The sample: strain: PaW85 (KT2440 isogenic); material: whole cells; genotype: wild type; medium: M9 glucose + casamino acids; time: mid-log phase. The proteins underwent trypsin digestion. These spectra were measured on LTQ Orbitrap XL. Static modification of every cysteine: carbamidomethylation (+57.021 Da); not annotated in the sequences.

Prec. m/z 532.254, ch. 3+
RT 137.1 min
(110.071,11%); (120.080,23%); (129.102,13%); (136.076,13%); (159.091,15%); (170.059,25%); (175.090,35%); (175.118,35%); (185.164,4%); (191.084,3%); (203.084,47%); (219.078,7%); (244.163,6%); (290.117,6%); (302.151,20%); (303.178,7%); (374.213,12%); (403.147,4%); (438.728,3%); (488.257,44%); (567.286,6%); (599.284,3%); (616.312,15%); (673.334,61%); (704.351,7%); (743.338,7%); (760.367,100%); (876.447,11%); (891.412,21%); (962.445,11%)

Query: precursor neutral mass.
1593.740 Da, which is the difference m/z − 1.00728 multiplied by 3.

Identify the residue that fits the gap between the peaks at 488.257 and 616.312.
It works out to 128.055, which fits glutamine (Q) (residue mass 128.059).

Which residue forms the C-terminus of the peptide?
Arginine, symbol R.

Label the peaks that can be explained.
- y1 +R, 175.12
- y2 +Q, 303.18
- y3 +A, 374.21
- y4 +N, 488.26
- y5 +Q, 616.31
- y6 +G, 673.33
- y7 +S, 760.37
- y8 +M, 891.41
- y9 +A, 962.45
- b2 +MA, 203.08
- b3 +V, 302.15
- b7, 704.35
- y5-17, 599.28
- y7-17, 743.34
- a2, 175.09
- SM-28 internal, 191.08
- SM internal, 219.08
- SMA internal, 290.12

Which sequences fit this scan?
MAVLSMAMSGQNAQR, very high

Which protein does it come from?
Aspartate carbamoyltransferase catalytic subunit (pyrB, Q88D30), residues 312 to 326.

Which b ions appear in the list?
b2, b3 and b7.

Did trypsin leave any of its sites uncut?
No missed cleavages.

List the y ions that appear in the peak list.
y1, y2, y3, y4, y5, y6, y7, y8 and y9.